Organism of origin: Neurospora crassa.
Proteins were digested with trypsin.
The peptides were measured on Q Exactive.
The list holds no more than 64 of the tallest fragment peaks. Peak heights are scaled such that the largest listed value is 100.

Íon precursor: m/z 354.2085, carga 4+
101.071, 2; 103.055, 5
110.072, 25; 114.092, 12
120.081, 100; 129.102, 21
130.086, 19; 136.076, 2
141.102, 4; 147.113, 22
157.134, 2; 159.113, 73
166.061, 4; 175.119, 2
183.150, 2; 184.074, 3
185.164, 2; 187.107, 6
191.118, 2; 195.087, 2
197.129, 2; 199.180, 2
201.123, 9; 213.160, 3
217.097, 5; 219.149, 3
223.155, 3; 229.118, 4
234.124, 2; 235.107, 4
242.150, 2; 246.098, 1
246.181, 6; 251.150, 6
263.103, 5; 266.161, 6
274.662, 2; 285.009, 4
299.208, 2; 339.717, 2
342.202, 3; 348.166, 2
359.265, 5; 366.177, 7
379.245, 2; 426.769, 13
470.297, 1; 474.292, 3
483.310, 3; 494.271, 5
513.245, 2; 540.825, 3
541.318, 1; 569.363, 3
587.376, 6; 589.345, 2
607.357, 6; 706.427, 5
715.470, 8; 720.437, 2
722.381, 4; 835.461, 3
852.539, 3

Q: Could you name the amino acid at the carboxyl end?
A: K, that is, lysine.

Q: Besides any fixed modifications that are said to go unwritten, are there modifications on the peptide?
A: None to report.

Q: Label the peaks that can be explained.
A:
y1: 147.113
y2: 246.181
y3: 359.265
y4: 474.292
y5: 587.376
y6: 715.470
y7 2+: 426.769
y8 2+: 483.310
y9 2+: 540.825
b2: 187.107
y1-H2O: 129.102
y1-NH3: 130.086
y5-H2O: 569.363
a2: 159.113
LV-CO internal: 185.164
DI-CO internal: 201.123
LV internal: 213.160
IH-CO internal: 223.155
DI internal: 229.118
FD-CO internal: 235.107
IH internal: 251.150
FD internal: 263.103
HK internal: 266.161
LDL internal: 342.202
DIH internal: 366.177
IHK internal: 379.245
KLDL internal: 470.297
DIHK internal: 494.271
FDIH internal: 513.245
Imm-H: 110.072
Imm-F: 120.081

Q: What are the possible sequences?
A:
* SVFDIHKLDLVK, very strong, 99%